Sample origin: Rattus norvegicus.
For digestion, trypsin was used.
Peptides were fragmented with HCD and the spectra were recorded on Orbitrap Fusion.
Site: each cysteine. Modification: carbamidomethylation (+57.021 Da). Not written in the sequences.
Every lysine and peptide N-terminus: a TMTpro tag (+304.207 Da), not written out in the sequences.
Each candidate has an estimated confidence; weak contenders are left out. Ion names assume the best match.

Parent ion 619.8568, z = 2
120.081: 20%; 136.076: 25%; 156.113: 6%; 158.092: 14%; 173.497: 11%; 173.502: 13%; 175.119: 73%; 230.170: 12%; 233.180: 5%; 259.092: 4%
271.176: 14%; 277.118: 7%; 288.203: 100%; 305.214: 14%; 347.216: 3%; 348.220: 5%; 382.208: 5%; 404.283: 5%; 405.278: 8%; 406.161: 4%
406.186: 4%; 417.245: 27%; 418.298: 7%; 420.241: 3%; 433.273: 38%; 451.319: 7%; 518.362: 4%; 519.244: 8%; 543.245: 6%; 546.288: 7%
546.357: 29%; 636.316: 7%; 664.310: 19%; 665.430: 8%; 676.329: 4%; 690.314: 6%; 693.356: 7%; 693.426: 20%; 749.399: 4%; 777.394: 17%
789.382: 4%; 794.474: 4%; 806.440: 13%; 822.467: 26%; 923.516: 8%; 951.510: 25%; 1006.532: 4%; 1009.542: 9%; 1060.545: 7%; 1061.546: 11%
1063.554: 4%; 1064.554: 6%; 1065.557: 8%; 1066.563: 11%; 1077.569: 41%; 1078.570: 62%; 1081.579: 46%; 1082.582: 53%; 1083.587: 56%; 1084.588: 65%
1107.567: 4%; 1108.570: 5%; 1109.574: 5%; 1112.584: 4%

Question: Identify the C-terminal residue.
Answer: Arginine, i.e. R.

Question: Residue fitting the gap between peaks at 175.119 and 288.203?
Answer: Between the peaks lies a gap of 113.084, matching leucine or isoleucine (L/I), for which the residue mass is 113.084.

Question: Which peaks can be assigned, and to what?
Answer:
* 175.12 = y1
* 288.20 = y2
* 417.25 = y3
* 546.29 = y4
* 693.36 = y5
* 806.44 = y6
* 433.27 = b1
* 546.36 = b2
* 693.43 = b3
* 822.47 = b4
* 951.51 = b5
* 158.09 = y1-NH3
* 271.18 = y2-NH3
* 676.33 = y5-NH3
* 405.28 = a1
* 518.36 = a2
* 665.43 = a3
* 794.47 = a4
* 923.52 = a5
* 259.09 = internal EE
* 277.12 = internal FE
* 406.16 = internal FEE
* 519.24 = internal LFEE
* 120.08 = imm(F)
* 305.21 = cleaved tag

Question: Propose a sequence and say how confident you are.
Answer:
1. QLFEELR, 99%